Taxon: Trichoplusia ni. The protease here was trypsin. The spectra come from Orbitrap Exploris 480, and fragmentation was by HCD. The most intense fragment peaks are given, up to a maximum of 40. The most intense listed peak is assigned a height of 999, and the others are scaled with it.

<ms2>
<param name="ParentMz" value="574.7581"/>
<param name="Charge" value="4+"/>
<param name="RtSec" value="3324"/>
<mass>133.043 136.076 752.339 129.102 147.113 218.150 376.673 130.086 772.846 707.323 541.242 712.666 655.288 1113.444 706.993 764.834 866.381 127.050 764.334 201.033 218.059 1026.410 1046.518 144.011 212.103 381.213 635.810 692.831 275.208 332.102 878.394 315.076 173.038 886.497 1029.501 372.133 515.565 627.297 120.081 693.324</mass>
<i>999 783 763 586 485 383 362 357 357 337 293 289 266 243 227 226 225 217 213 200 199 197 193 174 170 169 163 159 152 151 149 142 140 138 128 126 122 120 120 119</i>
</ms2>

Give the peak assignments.
y(1): 147.113
y(2): 218.150
y(3): 381.213
y(4): 541.242
y(5): 655.288
y(6): 752.339
y(6)++: 376.673
y(7): 866.381
y(8): 1026.410
y(9): 1113.444
y(18)+++: 712.666
b(2): 218.059
b(3): 332.102
b(9): 1046.518
b(11)++: 635.810
b(13)++: 772.846
b(13)+++: 515.565
b(15)++: 878.394
y(1)-H2O: 129.102
y(1)-NH3: 130.086
b(3)-NH3: 315.076
b(9)-NH3: 1029.501
b(11)-NH3++: 627.297
b(13)-NH3++: 764.334
a(1): 133.043
int NP: 212.103
int C(cam)NP: 372.133
immonium F: 120.081
immonium Y: 136.076
b(13)-NH3++ M+1: 764.834

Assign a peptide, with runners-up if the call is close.
C(cam)GNLARFINHSC(cam)NPNC(cam)YAK (0.99)

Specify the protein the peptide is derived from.
[histone H3]-lysine(4) N-trimethyltransferase (LOC113503142, A0A7E5WK94), residues 1464 to 1482.

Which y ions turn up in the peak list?
y1, y2, y3, y4, y5, y6, y7, y8, y9 and y18.

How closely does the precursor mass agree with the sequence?
That is an error of -2.7 ppm, since the calculated m/z is 574.7597.

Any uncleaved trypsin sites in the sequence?
1, C-terminal to R6.